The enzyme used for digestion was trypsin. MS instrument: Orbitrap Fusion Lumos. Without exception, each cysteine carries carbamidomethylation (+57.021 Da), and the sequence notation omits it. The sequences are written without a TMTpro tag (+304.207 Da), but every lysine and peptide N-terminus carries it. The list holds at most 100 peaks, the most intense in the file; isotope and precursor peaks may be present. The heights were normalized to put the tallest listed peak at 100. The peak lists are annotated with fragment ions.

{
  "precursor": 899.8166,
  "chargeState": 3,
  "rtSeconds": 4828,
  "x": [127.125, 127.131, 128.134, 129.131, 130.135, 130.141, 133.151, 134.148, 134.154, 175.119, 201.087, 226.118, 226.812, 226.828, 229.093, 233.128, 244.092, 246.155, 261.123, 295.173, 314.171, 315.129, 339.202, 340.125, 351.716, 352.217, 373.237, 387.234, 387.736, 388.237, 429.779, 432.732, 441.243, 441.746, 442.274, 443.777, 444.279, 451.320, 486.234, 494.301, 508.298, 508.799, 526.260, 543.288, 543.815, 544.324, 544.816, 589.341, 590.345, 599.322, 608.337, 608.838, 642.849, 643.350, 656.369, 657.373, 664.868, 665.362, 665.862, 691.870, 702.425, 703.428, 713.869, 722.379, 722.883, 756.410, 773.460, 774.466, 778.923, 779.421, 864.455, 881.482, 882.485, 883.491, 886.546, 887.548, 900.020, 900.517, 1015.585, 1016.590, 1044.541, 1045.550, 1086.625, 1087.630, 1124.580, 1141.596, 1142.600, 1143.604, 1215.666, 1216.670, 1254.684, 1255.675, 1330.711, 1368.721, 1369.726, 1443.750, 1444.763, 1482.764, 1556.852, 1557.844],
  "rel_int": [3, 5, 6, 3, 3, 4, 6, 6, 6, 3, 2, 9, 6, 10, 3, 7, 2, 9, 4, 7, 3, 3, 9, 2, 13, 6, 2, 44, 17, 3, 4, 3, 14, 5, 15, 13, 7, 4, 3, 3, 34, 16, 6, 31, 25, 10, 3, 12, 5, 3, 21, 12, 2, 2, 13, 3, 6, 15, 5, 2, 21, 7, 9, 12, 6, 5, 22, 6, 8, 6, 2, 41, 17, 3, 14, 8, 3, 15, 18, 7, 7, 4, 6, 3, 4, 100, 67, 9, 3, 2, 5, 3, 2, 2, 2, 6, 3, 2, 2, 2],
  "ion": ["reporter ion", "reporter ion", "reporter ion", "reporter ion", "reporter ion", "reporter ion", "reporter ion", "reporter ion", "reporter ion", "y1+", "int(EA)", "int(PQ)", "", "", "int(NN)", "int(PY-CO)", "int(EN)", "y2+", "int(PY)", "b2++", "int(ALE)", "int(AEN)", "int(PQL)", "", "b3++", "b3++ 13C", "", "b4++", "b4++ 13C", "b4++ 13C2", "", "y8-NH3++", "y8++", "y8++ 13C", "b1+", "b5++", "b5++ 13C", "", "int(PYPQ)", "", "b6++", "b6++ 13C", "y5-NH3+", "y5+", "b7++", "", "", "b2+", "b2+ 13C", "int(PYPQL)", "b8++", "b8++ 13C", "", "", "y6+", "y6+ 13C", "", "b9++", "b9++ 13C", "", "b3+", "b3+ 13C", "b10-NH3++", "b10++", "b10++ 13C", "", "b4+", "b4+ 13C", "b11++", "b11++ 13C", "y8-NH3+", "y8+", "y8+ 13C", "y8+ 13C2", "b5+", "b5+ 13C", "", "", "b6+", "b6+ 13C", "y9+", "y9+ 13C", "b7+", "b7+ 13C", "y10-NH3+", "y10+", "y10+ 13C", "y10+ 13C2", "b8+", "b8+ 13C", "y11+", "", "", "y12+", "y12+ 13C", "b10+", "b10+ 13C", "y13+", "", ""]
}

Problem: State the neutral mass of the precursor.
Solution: Taking the proton mass 1.00728 off the m/z and then multiplying by 3 gives 2696.428 Da.

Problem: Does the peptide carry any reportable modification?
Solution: No, nothing to report.

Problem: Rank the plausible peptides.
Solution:
- HFLALEAENNLPYPQLPAEAR [99%]

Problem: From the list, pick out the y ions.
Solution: y1, y2, y5, y6, y8, y9, y10, y11, y12 and y13.

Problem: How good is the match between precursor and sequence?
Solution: Since the calculated m/z is 899.8155, the error works out to +1.2 ppm.